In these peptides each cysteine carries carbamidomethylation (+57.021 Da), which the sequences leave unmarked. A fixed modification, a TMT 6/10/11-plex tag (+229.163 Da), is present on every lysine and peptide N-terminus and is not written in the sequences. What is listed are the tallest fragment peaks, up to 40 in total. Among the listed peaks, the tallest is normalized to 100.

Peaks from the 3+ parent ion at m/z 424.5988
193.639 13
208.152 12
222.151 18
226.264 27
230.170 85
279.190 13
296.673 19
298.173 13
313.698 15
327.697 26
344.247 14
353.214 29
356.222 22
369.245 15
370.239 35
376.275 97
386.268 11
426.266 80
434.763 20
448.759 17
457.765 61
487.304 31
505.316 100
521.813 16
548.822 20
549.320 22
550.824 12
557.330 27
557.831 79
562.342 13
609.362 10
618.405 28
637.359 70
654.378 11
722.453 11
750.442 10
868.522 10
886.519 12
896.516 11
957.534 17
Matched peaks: y(1) at 376.275 | y(2) at 505.316 | y(3) at 618.405 | y(6) at 886.519 | b(1) at 386.268 | b(1)^2 at 193.639 | b(2)^2 at 222.151 | b(4) at 654.378 | b(4)^2 at 327.697 | b(6) at 896.516 | b(6)^2 at 448.759 | y(2)-H2O at 487.304 | y(6)-H2O at 868.522 | y(6)-H2O^2 at 434.763 | b(2)-NH3 at 426.266 | b(4)-NH3 at 637.359 | b(5)-NH3 at 750.442 | whole tag at 230.170
Match: RGPNIEK
Posterior probability: 0.99
Mods: only the fixed ones; Formula: C50[13C]8H100N14[15N]2O15; Precursor error: -1.4 ppm; Share of listed intensity explained: 56%; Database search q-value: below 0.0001; Source protein: SPATS2-like protein (SPATS2L, Q9NUQ6); Residues: 217-223; Organism: Homo sapiens

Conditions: The sample derives from Homo sapiens. Conditions of this sample: strain: SaOS-2; material: osteosarcoma cells; tmt mix: MST4 overexpression and empty vector control, three replicates each. The proteins had been digested by trypsin. Instrument: Orbitrap Fusion; fragmentation: HCD.